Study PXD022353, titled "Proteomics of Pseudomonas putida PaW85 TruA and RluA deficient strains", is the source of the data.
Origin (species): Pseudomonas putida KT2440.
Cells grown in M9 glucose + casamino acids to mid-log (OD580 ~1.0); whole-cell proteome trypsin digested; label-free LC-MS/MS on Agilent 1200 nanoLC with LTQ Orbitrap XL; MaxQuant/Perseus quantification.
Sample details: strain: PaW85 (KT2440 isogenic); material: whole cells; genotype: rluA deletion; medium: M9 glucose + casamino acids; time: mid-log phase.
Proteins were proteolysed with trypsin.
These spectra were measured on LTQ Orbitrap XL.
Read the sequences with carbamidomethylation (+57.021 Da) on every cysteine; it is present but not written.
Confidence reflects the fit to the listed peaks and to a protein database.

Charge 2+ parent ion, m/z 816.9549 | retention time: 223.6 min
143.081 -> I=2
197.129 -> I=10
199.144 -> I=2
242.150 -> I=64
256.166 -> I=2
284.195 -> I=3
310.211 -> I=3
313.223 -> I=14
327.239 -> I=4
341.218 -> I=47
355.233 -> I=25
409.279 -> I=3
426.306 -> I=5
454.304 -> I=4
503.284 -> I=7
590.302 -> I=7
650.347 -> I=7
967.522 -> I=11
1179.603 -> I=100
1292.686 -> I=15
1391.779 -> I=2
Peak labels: 143.08 [b2]; 199.14 [internal-VV]; 242.15 [b3]; 310.21 [internal-VLP]; 313.22 [a4]; 341.22 [b4]; 409.28 [internal-VVLP]; 426.31 [a5]; 454.30 [b5]; 503.28 [y5]; 590.30 [y11++]; 650.35 [y6]; 967.52 [y9]; 1179.60 [y11]; 1292.69 [y12]
Peptide: AAVVLPDGFLFGEGIK [probable]
Molecular formula: C78H121N17O21
Share of listed intensity explained: 86%
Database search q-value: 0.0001
Protein match: site-specific DNA-methyltransferase (adenine-specific) (hsdM, Q88DS8)
Residues: 317-332
Organism: Pseudomonas putida
Neutral mass: 1631.895 Da
Stretches of unproven order: P6-D7, G8-L10, G12-K16